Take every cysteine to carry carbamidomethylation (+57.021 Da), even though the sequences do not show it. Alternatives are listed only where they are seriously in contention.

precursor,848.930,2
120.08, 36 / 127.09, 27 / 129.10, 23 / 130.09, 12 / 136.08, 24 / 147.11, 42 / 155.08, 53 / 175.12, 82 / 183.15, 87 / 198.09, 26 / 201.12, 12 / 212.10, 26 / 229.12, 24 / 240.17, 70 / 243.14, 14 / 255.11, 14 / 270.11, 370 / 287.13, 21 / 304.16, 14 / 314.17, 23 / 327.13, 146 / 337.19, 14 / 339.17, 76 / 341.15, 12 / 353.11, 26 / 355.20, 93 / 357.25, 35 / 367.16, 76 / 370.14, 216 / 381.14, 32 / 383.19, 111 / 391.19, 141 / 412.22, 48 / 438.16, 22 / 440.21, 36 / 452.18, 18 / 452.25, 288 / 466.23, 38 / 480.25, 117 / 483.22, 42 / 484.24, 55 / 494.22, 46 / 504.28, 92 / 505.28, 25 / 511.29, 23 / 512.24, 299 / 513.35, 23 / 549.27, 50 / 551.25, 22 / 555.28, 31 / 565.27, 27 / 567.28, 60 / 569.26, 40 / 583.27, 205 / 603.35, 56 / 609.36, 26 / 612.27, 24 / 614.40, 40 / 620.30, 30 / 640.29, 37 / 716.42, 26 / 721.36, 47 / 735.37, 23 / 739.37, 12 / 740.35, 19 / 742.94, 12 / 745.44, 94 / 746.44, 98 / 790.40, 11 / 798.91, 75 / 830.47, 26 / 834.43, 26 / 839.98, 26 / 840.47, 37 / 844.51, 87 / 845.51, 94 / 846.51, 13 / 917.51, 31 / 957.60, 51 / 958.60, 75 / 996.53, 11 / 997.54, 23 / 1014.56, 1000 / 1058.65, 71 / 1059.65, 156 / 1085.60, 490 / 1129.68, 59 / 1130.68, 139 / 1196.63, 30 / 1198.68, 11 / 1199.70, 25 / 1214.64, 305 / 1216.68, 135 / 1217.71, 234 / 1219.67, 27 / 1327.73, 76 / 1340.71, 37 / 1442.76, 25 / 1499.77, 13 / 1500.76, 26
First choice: [+43.0058]-GPGDLEAPSNLVISER
Probability: 0.99
Calculated monoisotopic mass: 1695.8428 Da
Explained intensity: 51%
Backbone bonds with an ion: 14 of 15
Measured neutral mass: 1695.845 Da
Fragment ions: y1 = 175.12, b2 = 198.09, b3 = 255.11, internal PGD = 270.11, y2-17 = 287.13, y2 = 304.16, internal LEA = 314.17, b4 = 370.14, internal PGDL = 383.19, y3 = 391.19, internal PSNL = 412.22, b5 = 483.22, y4 = 504.28, internal PSNLV = 511.29, internal PGDLE = 512.24, internal PGDLEA = 583.27, y5 = 603.35, y15-17^2+ = 790.40, y15^2+ = 798.91, y7 = 830.47, y8 = 917.51, y9 = 1014.56, y10 = 1085.60, y11-18 = 1196.63, y11 = 1214.64, y12 = 1327.73, y13 = 1442.76, y14 = 1499.77

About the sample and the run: The sample derives from Homo sapiens. Digest: trypsin. Fragmentation: HCD.